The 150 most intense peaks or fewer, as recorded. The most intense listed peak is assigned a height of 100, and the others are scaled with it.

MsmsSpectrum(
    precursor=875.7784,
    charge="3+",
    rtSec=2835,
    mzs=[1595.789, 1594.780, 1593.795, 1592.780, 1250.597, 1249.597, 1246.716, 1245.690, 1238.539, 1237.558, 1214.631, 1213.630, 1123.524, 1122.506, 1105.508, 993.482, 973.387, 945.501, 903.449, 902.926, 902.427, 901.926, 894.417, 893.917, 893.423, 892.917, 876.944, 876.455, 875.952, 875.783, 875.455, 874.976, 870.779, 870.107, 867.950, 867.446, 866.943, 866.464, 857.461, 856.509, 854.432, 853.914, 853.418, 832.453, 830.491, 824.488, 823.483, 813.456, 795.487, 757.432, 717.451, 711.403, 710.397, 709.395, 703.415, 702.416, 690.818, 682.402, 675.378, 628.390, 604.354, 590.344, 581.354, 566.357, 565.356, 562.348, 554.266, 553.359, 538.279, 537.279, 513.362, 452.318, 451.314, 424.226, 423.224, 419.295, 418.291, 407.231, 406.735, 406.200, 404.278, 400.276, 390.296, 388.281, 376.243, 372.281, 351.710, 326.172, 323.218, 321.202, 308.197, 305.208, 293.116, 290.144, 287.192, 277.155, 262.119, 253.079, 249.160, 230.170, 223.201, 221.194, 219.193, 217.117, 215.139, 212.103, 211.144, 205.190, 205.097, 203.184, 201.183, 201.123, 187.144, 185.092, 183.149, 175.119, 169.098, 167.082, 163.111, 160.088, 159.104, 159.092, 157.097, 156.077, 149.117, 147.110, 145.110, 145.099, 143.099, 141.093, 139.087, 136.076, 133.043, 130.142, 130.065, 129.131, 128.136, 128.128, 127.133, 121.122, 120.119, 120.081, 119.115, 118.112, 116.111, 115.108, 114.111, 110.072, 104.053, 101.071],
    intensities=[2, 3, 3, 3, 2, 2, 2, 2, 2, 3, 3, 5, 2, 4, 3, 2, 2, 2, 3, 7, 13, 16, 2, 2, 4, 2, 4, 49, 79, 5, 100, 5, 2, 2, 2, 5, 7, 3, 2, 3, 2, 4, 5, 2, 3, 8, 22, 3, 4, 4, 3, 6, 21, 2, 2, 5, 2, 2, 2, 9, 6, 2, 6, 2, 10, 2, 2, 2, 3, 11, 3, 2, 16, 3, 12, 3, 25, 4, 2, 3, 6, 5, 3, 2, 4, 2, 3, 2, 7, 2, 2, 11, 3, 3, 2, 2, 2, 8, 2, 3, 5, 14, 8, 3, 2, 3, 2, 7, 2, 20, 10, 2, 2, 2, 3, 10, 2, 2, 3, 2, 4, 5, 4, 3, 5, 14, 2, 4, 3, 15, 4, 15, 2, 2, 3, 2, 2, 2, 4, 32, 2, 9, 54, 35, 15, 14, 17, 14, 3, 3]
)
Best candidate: (+304.21)-LYELPPLDMGSC(+57.02)DQHNK(+304.21)
Conf.: very high, 99%
Lower-ranked matches: -
Modifications: an iTRAQ 8-plex tag on the N-terminus, carbamidomethylation on C12 and an iTRAQ 8-plex tag on K17 | Molecular formula: C100[13C]14H181N29[15N]2O35S2 | Mass error: -2.1 ppm | Explained intensity: 41% | Bonds covered: 12 of 16 | Protein match: Uncharacterized protein (C7M84_022160, A0A3R7PF32) | Residues: 58-74 | Precursor neutral mass: 2624.313 Da
Marked peaks:
immonium Q	101.071
immonium M	104.053
immonium H	110.072
reporter ion	114.111
reporter ion	115.108
reporter ion	116.111
reporter ion	118.112
reporter ion	119.115
reporter ion	120.119
reporter ion	121.122
immonium C(cam)	133.043
immonium Y	136.076
int LPP	308.197
int PLD	326.172
y3²⁺	351.710
a1	390.296
y4-NH3²⁺	407.231
b1	418.291
b1 isotope	419.295
int PPLD	423.224
int PPLD isotope	424.226
y1	451.314
y1 isotope	452.318
a2	553.359
y2	565.356
y2 isotope	566.357
b2	581.354
a3	682.402
y9²⁺	690.818
y3	702.416
y3 isotope	703.415
b3	710.397
b3 isotope	711.403
a4	795.487
y4-NH3	813.456
b4	823.483
b4 isotope	824.488
y4	830.491
precursor-NH3³⁺	870.107
y13-H2O²⁺	892.917
y13-NH3²⁺	893.423
y13-NH3²⁺ isotope	893.917
y13-NH3²⁺ 2nd isotope	894.417
y13²⁺	901.926
y13²⁺ isotope	902.427
y13²⁺ 2nd isotope	902.926
y5	945.501
y6	1105.508
b8	1245.690
y8	1249.597
y8 isotope	1250.597

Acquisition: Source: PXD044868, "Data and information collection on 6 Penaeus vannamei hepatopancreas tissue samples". Derived from Penaeus vannamei. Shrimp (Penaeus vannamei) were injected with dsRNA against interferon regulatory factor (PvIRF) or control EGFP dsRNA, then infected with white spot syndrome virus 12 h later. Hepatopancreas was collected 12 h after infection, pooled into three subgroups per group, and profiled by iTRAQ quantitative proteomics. Experimental condition: material: hepatopancreas; treatment: white spot syndrome virus infection; time: 12 h post infection. Digested with trypsin. Acquired on Q Exactive HF.